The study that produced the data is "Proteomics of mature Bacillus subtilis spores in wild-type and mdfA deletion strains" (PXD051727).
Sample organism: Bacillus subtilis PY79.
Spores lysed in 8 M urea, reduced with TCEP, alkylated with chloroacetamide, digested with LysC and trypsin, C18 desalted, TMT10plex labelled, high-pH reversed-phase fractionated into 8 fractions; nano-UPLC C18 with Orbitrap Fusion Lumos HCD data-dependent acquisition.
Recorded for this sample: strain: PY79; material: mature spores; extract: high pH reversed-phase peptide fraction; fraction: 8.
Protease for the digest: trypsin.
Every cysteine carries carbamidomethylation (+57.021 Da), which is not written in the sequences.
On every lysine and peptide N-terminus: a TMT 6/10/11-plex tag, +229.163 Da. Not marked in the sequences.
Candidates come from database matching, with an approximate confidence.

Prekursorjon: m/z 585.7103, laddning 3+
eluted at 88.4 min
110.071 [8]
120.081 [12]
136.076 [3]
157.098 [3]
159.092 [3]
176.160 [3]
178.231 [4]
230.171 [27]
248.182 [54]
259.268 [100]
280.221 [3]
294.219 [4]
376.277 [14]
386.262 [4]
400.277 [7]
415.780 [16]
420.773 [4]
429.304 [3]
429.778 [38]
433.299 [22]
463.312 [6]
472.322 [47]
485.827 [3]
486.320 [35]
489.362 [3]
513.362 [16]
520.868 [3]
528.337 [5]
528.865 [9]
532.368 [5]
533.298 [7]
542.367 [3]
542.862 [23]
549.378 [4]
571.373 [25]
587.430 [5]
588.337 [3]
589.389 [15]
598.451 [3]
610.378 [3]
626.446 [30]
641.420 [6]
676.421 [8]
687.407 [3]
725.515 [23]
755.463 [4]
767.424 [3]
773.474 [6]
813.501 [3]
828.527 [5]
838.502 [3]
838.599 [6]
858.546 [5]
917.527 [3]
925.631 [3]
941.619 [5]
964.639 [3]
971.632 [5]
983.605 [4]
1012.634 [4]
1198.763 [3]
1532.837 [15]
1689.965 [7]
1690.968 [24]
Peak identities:
- y1 +K, 376.277
- y2 +G, 433.299
- y3 +V, 532.368
- y4 +G, 589.389
- y5 +S, 676.421
- y6 +P, 773.474
- y8 +SG, 917.527
- b2 +GL, 400.277
- b3 +L, 513.362
- b4 +I, 626.446
- b5 +V, 725.515
- b6 +L, 838.599
- b7 +S, 925.631
- y6-H2O, 755.463
- b8-H2O, 964.639
- a4, 598.451
- whole tag, 230.171
Putative IDs:
- GLLIVLSGPSGVGK (very strong)
Mods: only the fixed ones
Theoretical neutral mass: 1754.1072 Da
Error: +1.1 ppm
Share of listed intensity explained: 27%
Bonds covered: 12 of 13
From protein: Guanylate kinase (gmk, O34328)
Residues: 5-18
Neutral mass: 1754.109 Da
Order taken from the database: G1-L2